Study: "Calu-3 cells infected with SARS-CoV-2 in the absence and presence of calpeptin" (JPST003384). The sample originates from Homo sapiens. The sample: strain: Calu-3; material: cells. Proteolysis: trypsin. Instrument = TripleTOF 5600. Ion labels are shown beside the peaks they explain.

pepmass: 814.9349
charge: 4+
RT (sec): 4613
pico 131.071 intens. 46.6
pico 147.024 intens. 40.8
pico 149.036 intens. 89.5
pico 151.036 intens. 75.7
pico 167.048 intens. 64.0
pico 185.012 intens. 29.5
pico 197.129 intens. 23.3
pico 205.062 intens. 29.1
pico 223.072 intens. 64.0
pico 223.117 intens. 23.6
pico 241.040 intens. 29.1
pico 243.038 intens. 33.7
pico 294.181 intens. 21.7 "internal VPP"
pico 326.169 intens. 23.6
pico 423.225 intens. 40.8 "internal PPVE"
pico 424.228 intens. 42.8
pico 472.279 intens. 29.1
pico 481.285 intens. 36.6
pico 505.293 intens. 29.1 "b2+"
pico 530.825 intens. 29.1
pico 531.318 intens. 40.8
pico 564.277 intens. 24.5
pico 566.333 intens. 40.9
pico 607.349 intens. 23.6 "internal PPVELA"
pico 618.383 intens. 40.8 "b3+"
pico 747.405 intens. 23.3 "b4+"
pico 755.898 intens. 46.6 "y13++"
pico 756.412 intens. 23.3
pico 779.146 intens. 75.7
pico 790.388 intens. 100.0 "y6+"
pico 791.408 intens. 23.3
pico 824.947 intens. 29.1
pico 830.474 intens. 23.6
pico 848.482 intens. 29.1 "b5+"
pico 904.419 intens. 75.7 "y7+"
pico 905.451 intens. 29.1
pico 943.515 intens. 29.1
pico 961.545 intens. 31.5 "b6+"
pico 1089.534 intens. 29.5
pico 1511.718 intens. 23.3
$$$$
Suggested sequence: [+304.2054]-EAIETIVAAMSNLVPPVELANPENQFR (fairly confident)
Elemental formula: C137[13C]7H234N37[15N]O45S | Backbone bonds with an ion: 8 of 26 | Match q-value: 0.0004 | Stretches of unproven order: E1-A2, V7-V14, P15-A20, P22-R27